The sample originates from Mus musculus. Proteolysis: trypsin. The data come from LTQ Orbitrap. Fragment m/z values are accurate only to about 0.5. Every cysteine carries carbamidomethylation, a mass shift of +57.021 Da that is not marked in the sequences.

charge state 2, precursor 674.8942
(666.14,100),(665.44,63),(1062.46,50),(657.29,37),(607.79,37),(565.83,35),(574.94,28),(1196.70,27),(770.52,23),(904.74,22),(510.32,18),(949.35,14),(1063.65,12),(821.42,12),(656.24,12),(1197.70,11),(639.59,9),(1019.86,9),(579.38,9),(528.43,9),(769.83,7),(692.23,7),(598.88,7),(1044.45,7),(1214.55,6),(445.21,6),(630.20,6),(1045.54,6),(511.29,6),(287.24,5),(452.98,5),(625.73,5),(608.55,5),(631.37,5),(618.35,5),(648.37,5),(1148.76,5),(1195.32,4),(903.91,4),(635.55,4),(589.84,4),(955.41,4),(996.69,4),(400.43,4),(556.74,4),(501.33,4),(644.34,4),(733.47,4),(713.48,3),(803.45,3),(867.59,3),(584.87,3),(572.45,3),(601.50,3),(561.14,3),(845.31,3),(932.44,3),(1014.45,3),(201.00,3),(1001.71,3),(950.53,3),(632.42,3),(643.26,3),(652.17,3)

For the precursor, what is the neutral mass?
1347.774 Da, from (m/z − 1.00728) × 2.

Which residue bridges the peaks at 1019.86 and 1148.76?
The residue matching the gap of 128.90 is glutamate (E), residue mass 129.04.

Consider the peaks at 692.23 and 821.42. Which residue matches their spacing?
The two peaks differ by 129.19; this matches glutamate (E), residue mass 129.04.

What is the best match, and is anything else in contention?
AEEDK(+6)LEQIK(+6)K(+6) 99%

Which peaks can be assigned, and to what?
201.00 b2; 287.24 y2; 400.43 y3; 445.21 b4; 452.98 y7 2+; 510.32 y4-H2O or y8 2+; 528.43 y4; 561.14 b5-H2O; 565.83 y9-H2O 2+; 574.94 y9 2+; 579.38 b5; 639.59 y10 2+ or y5-H2O; 657.29 y5; 666.14 parent-H2O 2+; 692.23 b6; 770.52 y6; 803.45 b7-H2O; 821.42 b7; 904.74 y7; 932.44 b8-NH3; 949.35 b8; 950.53 b8 13C; 1001.71 y8-H2O; 1019.86 y8; 1044.45 b9-H2O; 1062.46 b9; 1063.65 b9 13C; 1148.76 y9; 1196.70 b10; 1197.70 b10 13C